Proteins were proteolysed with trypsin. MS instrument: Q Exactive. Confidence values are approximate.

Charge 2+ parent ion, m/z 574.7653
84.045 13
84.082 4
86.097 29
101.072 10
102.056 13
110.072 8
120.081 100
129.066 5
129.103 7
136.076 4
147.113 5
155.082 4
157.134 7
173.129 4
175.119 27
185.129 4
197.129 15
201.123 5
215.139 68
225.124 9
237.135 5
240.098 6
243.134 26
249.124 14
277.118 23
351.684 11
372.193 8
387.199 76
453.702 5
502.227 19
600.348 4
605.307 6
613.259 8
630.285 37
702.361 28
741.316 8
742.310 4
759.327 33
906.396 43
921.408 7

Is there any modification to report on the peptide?
None to report.

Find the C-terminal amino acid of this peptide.
Residue: arginine (R).

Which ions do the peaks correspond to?
  175.119 y1
  387.199 y3
  502.227 y4
  630.285 y5
  759.327 y6
  906.396 y7
  453.702 y7(2+)
  243.134 b2
  613.259 y5-17
  741.316 y6-18
  225.124 b2-18
  372.193 b3-18
  102.056 a1
  215.139 a2
  249.124 internal FE-28
  277.118 internal FE
  84.045 E-18 immonium
  86.097 L/I immonium
  101.072 Q immonium
  120.081 F immonium
  742.310 y6-18 13C

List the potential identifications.
ELFEQDPDR (confidence 99%)